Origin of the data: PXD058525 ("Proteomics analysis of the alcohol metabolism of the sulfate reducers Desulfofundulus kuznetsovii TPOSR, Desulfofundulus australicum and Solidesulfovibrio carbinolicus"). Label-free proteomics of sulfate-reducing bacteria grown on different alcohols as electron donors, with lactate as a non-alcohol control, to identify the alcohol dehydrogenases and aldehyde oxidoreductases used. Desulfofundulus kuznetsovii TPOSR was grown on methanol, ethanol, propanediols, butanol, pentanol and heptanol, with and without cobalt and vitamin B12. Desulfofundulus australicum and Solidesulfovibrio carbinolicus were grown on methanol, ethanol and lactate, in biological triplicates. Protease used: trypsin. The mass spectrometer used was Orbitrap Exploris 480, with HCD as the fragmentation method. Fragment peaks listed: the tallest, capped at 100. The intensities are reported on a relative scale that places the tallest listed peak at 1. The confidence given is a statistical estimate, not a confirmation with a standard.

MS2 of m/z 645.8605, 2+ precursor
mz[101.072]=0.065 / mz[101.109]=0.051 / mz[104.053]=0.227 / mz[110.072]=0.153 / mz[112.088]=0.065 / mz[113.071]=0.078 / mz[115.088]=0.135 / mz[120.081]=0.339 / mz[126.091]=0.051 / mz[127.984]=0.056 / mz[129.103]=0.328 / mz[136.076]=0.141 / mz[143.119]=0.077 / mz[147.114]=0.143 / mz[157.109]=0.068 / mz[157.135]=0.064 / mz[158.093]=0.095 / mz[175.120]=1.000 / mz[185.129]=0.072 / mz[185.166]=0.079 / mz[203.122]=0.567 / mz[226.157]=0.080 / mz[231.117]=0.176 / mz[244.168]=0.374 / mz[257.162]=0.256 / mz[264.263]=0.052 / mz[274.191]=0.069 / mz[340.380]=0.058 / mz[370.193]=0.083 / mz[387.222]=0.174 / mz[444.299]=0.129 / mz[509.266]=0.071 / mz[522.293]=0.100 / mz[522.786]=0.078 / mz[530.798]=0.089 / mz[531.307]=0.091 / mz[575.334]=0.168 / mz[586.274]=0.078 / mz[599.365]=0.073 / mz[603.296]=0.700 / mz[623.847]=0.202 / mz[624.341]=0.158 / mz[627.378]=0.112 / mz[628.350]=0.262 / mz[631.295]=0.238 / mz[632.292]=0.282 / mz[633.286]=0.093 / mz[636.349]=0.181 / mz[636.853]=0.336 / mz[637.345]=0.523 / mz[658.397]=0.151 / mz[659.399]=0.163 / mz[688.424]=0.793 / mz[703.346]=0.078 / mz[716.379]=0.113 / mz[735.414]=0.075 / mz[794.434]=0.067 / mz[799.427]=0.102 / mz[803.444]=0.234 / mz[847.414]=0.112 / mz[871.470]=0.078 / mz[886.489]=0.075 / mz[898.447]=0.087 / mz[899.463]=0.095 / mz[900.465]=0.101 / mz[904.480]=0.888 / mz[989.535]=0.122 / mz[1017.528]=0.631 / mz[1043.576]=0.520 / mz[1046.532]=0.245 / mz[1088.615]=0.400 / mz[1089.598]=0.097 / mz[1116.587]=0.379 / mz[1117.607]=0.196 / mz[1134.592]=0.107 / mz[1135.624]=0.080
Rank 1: MVRTDLMGLVR
Estimated confidence: very high, 99%
Formula: C54H99N17O15S2
Theoretical neutral mass: 1289.6948 Da
Cleavages seen: 8 of 10
Protein: Adenylyl-sulfate reductase subunit alpha (aprA, A0A4P6HRV0)
Position in protein: 92-102
Annotated peaks: immonium M = 104.053; immonium R-17 = 112.088; y1-18 = 157.109; y1-17 = 158.093; y1 = 175.120; a2 = 203.122; b2 = 231.117; y2-17 = 257.162; y2 = 274.191; b3-17 = 370.193; b3 = 387.222; y4 = 444.299; b9^2+ = 509.266; y9-17^2+ = 522.293; y9^2+ = 530.798; y5 = 575.334; b5-17 = 586.274; b5 = 603.296; prec-18^2+ = 636.853; prec-17^2+ = 637.345; y6 = 688.424; b6 = 716.379; y7 = 803.444; b7 = 847.414; y8-18 = 886.489; y8 = 904.480; a9 = 989.535; b9 = 1017.528; y9-17 = 1043.576; b10 = 1116.587